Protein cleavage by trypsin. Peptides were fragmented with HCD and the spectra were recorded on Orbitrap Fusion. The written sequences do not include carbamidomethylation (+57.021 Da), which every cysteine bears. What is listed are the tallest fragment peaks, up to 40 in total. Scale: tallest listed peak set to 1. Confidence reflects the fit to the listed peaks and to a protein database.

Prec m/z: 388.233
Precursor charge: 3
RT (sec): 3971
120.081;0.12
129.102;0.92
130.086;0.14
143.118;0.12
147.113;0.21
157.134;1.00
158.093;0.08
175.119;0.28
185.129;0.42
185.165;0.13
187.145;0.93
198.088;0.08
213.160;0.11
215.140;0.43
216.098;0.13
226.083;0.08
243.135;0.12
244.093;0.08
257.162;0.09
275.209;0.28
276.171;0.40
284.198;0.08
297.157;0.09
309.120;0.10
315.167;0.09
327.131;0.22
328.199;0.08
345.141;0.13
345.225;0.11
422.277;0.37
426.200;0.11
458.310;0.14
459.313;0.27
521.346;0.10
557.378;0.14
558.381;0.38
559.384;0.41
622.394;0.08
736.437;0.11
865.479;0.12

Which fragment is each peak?
y1 +K	147.113
y2 +K	275.209
y3 +F	422.277
y4 +V	521.346
y5 +T	622.394
y6 +N	736.437
y7 +E	865.479
b2 +IA	185.129
y1-18	129.102
y1-17	130.086
a2	157.134
int NTV-18	297.157
int NTV	315.167
int ENT-18	327.131
int ENT	345.141
imm. F	120.081

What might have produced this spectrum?
IALENTVFKK
Confidence: high, 99%

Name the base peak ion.
Ion: a2. m/z: 157.134. Corresponds to the first 2 residues (IA), charge 1+, minus CO.

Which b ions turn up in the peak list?
b2.

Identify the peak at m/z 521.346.
It is y4 at m/z 521.346: the last 4 residues (VFKK), charge 1+.